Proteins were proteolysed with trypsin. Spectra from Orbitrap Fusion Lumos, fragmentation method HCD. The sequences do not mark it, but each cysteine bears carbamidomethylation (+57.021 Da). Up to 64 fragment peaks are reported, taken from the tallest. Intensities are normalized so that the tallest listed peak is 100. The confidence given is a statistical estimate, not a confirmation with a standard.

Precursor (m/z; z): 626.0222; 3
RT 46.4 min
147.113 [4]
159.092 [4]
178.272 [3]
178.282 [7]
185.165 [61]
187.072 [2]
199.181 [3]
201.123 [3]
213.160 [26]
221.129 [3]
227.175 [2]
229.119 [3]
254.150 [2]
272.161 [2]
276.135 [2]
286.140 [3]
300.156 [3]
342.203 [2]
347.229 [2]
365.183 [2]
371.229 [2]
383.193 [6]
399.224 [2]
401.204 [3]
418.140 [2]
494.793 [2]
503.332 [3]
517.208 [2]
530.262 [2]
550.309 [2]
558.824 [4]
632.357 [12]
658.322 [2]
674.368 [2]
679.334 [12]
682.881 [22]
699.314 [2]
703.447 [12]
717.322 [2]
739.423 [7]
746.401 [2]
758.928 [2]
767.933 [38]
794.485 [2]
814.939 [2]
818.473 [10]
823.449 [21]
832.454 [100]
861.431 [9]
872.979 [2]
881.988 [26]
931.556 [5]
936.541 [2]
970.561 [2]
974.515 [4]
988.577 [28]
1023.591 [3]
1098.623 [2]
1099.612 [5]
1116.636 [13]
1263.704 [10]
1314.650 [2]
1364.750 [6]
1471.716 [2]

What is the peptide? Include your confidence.
IVEGLTFQGLDSLRSLK
Assignment confidence: 99%
Other candidates: none

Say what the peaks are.
147.113: y1 | 185.165: a2 | 187.072: internal-EG | 201.123: internal-SL | 213.160: b2 | 229.119: internal-VE | 254.150: internal-GLT-H2O | 272.161: internal-GLT | 276.135: internal-FQ | 286.140: internal-VEG | 300.156: internal-EGL | 342.203: b3 | 347.229: y3 | 371.229: a4 | 399.224: b4 | 401.204: internal-EGLT | 494.793: y9^2 | 503.332: y4 | 550.309: y10-NH3^2 | 558.824: y10^2 | 632.357: y11^2 | 674.368: y12-NH3^2 | 682.881: y12^2 | 703.447: y6 | 739.423: y13^2 | 758.928: y14-H2O^2 | 767.933: y14^2 | 818.473: y7 | 823.449: y15-H2O^2 | 832.454: y15^2 | 872.979: y16-H2O^2 | 881.988: y16^2 | 931.556: y8 | 970.561: y9-H2O | 988.577: y9 | 1098.623: y10-H2O | 1099.612: y10-NH3 | 1116.636: y10 | 1263.704: y11 | 1364.750: y12